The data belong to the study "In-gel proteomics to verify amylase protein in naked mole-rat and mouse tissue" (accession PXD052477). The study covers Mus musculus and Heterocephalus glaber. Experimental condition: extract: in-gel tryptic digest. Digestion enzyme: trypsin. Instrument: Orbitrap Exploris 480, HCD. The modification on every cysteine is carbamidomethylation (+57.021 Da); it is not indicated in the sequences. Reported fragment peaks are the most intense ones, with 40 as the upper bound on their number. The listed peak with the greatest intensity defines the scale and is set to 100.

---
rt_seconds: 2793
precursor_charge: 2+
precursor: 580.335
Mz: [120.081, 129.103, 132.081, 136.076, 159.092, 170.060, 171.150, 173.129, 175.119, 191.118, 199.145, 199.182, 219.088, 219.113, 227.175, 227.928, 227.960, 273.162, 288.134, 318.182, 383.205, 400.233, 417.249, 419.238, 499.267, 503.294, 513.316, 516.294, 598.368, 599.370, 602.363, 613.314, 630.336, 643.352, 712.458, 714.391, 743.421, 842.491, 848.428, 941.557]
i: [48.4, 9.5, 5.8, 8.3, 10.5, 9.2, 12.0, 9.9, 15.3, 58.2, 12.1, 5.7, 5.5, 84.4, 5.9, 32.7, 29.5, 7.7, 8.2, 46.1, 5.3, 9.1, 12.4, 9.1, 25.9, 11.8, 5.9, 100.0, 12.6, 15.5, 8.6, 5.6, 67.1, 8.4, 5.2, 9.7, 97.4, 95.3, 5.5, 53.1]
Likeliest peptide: AFVVLNPPFR
Certainty: 99%
Modifications: none
Elemental formula: C57H86N14O12
Calculated monoisotopic mass: 1158.6550 Da
Matched intensity: 75%
Backbone bonds with an ion: 7 of 9
From protein: medium-chain acyl-CoA ligase (Acsm1, A0AAX6PPW5)
Residues: 523-532
Observed mass: 1158.655 Da
Order not fixed by the main ion series: A1-F2, P8-F9
Marked peaks: F immonium = 120.081 | internal VV-28 = 171.150 | y1 = 175.119 | a2 = 191.118 | internal VV = 199.145 | b2 = 219.113 | b3 = 318.182 | b4 = 417.249 | y3 = 419.238 | y4-17 = 499.267 | y4 = 516.294 | y5-17 = 613.314 | y5 = 630.336 | y6 = 743.421 | y7 = 842.491 | y8 = 941.557